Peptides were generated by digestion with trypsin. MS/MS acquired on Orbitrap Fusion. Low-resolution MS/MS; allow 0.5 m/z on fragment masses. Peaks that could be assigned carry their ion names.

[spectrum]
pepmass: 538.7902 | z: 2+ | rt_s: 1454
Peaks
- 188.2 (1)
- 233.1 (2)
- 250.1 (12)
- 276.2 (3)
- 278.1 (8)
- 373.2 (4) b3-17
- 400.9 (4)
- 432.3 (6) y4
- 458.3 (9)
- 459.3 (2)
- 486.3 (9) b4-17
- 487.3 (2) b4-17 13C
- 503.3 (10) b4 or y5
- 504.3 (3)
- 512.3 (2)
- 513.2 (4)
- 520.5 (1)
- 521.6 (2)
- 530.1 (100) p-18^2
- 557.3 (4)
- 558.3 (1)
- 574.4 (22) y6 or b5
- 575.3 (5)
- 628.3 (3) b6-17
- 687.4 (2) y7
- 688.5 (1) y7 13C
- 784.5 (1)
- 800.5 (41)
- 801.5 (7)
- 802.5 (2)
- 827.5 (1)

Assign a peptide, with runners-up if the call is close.
QFNIAAGVEK, 99%

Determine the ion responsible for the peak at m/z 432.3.
The signal at m/z 432.3 corresponds to y4, namely the last 4 residues (GVEK), charge 1+.

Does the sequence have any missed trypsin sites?
None were missed.